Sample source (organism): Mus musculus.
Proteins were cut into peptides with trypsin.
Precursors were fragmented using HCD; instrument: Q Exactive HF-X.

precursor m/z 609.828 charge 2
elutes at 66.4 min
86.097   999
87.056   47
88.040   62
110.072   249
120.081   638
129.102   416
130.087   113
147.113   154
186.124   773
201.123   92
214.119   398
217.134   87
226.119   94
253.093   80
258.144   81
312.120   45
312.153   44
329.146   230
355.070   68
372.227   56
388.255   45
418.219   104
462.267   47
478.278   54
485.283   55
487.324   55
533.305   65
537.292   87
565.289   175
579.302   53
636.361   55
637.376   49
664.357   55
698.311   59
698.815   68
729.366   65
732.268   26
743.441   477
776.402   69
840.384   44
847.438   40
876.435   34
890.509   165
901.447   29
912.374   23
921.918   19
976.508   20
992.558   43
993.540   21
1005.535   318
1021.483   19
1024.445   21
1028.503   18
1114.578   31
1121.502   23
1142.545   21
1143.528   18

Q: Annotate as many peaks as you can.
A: 462.267 is y4, 533.305 is y5 +A, 743.441 is y7 +PI, 372.227 is y7++, 890.509 is y8 +F, 1005.535 is y9 +D, 214.119 is b2 +NV, 329.146 is b3 +D, 312.120 is b3-NH3, 87.056 is a1, 186.124 is a2, 201.123 is SL internal, 86.097 is L/I immonium, 88.040 is D immonium, 120.081 is F immonium

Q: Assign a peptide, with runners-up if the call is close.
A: NVDFPIASLSR, confident